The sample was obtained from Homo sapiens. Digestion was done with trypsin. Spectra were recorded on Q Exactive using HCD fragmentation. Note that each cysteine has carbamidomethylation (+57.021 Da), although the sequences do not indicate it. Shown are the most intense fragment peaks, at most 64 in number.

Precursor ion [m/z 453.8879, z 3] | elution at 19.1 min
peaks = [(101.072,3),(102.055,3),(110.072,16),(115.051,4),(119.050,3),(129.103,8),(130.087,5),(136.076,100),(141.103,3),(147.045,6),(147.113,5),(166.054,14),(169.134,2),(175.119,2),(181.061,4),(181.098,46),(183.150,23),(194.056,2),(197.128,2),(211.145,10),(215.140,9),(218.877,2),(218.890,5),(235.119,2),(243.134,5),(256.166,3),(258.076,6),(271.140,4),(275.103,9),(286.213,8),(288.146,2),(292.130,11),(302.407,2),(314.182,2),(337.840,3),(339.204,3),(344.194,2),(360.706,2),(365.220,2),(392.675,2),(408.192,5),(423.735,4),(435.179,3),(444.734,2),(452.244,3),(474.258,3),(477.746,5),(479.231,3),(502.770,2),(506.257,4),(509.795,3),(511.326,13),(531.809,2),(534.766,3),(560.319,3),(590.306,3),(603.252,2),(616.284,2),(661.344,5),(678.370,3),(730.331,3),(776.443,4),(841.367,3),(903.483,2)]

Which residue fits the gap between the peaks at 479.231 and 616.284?
A difference of 137.053 is observed; it matches histidine (H), residue mass 137.059.

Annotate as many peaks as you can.
136.076 [imm Y], 110.072 [imm H], 166.054 [y(1)], 292.130 [b(2)], 275.103 [b(2)-NH3], 408.192 [y(2)], 661.344 [internal-PLQNHA], 534.766 [y(8)^2], 101.072 [imm Q], 841.367 [y(6)-NH3], 590.306 [internal-PLQNH], 730.331 [y(5)], 102.055 [y(1)-CH4SO], 479.231 [y(3)], 339.204 [internal-QPL], 502.770 [y(8)-CH4SO^2], 344.194 [y(2)-CH4SO], 616.284 [y(4)]

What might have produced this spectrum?
- YQPLQNHAK(gg)M(ox)	99%

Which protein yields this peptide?
LINE-1 retrotransposable element ORF1 protein (L1RE1, Q9UN81), residues 329 to 338.

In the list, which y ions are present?
y1, y2, y3, y4, y5 and y8.

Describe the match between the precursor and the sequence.
Compared with the calculated m/z (453.8873), the error amounts to +1.3 ppm.